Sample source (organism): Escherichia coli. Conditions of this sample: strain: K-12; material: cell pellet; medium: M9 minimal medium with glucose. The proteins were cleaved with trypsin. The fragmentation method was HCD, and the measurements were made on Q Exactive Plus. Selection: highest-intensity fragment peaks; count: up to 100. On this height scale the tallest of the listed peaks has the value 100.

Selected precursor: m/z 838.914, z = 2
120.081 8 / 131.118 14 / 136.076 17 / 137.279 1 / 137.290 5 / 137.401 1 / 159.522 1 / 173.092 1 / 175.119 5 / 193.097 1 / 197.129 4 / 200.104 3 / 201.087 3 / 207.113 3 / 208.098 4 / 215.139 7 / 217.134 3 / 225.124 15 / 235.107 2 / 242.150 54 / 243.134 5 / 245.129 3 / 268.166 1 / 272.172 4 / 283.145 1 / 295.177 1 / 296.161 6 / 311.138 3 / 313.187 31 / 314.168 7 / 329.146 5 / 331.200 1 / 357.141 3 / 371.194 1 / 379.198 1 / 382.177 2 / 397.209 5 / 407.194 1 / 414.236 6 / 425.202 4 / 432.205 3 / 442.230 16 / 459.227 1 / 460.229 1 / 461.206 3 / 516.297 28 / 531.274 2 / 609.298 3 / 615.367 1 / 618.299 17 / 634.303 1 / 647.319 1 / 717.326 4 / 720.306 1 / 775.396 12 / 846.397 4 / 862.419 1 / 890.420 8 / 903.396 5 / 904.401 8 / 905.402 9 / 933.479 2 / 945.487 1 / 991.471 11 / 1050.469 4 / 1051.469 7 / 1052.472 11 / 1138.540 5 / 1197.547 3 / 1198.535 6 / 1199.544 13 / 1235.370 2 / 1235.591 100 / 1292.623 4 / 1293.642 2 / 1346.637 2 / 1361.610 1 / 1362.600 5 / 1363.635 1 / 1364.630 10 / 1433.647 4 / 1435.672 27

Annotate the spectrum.
| m/z | ion |
|---|---|
| 175.119 | y1 +R |
| 516.297 | y4 +PML |
| 615.367 | y5 +V |
| 775.396 | y6 +C[+57.0215] |
| 890.420 | y7 +D |
| 991.471 | y8 +T |
| 1138.540 | y9 +F |
| 1235.591 | y10 +P |
| 618.299 | y10^2+ |
| 1364.630 | y11 +E |
| 1435.672 | y12 +A |
| 242.150 | b2 +LQ |
| 313.187 | b3 +A |
| 442.230 | b4 +E |
| 609.298 | y10-H2O^2+ |
| 225.124 | b2-NH3 |
| 295.177 | b3-H2O |
| 296.161 | b3-NH3 |
| 425.202 | b4-NH3 |
| 414.236 | a4 |
| 173.092 | int(AE-CO) |
| 197.129 | int(VP) |
| 200.104 | int(QA) |
| 201.087 | int(AE) |
| 217.134 | int(PF-CO) |
| 245.129 | int(PF) |
| 311.138 | int(QAE-H2O) |
| 329.146 | int(QAE) |
| 461.206 | int(PFTD) |
| 720.306 | int(PFTDC[+57.0215]V) |
| 120.081 | imm. F |

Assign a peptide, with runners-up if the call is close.
LQAEPFTDC[+57.0215]VPMLR - confident, 99%
Likely co-fragmented peptide: EIAYFFGEGEVC[+57.0215]PR, charge 2, m/z 837.38; its peaks: b2 243.134, y2 272.172, y3 432.205, y4 531.274, y8 903.396, y9 1050.469